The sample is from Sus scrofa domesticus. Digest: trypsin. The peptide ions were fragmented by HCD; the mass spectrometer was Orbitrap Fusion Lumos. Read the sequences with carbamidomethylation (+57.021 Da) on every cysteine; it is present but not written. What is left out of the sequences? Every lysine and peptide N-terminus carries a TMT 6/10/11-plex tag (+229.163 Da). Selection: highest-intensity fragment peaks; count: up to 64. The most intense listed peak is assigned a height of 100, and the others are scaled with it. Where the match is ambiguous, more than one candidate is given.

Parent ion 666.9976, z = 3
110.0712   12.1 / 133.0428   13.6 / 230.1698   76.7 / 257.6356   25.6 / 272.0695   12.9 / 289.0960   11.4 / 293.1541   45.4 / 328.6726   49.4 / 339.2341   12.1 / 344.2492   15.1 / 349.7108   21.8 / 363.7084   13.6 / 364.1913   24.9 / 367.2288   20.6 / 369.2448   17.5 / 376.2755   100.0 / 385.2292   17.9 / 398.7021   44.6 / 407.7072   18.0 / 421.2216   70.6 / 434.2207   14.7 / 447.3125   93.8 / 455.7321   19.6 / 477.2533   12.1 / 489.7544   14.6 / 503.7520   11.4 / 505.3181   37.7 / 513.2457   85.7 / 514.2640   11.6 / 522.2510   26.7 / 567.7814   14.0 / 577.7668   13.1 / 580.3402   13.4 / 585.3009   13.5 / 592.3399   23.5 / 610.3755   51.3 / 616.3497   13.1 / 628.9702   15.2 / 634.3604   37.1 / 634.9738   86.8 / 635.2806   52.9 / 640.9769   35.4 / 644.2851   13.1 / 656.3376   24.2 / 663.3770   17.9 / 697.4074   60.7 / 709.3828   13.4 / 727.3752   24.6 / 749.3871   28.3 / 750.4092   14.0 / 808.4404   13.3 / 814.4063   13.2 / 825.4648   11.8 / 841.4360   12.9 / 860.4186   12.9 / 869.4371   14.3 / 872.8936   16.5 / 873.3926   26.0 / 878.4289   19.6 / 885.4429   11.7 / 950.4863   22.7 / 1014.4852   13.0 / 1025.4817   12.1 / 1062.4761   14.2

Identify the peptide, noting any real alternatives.
HM(ox)AAASAECQSYAK [99%]

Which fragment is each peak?
y1: 376.2755
y2: 447.3125
y3: 610.3755
y4: 697.4074
y5: 825.4648
b1: 367.2288
b2: 514.2640
b2(2+): 257.6356
b3: 585.3009
b3(2+): 293.1541
b4: 656.3376
b4(2+): 328.6726
b5: 727.3752
b5(2+): 364.1913
b6: 814.4063
b6(2+): 407.7072
b7: 885.4429
b8: 1014.4852
y5-NH3: 808.4404
b4-CH4SO: 592.3399
b5-CH4SO: 663.3770
b6-CH4SO: 750.4092
b6-H2O(2+): 398.7021
b7-H2O(2+): 434.2207
b8-CH4SO: 950.4863
a1: 339.2341
int CQ: 289.0960
immonium H: 110.0712
immonium C(cam): 133.0428
cleaved tag: 230.1698